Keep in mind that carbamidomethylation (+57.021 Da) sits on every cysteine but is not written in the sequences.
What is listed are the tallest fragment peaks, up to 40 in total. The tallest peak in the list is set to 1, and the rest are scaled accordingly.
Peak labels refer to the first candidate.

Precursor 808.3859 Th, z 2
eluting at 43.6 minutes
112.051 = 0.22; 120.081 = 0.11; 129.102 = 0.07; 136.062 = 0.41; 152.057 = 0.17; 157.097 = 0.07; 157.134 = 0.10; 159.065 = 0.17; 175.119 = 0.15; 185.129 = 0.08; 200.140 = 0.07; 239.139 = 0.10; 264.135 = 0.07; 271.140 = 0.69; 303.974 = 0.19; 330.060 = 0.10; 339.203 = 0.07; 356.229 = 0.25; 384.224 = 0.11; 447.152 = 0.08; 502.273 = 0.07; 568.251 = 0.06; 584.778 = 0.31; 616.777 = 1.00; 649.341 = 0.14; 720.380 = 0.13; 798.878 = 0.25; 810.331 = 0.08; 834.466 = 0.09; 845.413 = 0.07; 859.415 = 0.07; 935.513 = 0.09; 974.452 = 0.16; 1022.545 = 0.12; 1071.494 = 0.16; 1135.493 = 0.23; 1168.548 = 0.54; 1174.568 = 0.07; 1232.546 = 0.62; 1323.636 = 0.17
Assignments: y(1) 175.119; y(6) 810.331; y(9) 1135.493; y(9)²⁺ 568.251; y(10) 1232.546; y(10)²⁺ 616.777; b(2) 157.097; b(3) 271.140; b(4) 384.224; y(7)-CH4SO 859.415; y(9)-CH4SO 1071.494; y(10)-CH4SO 1168.548; y(10)-CH4SO²⁺ 584.778; a(2) 129.102; a(4) 356.229
Best candidate: VGNLPPDITEEEM(+15.99)R (prob. 0.90)
Elemental formula: C67H110N18O26S | Calculated monoisotopic mass: 1614.7559 Da | Bonds covered: 6 of 13 | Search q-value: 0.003 | Protein match: Non-POU domain-containing octamer-binding protein (Nono, Q99K48) | Organism: Mus musculus | Observed mass: 1614.757 Da | Peptide ends: one end was not made by the enzyme

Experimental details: The sample under study is from Mus musculus. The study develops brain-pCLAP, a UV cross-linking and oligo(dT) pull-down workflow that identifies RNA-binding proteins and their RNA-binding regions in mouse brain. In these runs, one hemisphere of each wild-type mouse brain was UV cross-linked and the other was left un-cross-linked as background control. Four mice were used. Proteolysis was carried out with trypsin. The fragments were produced by HCD.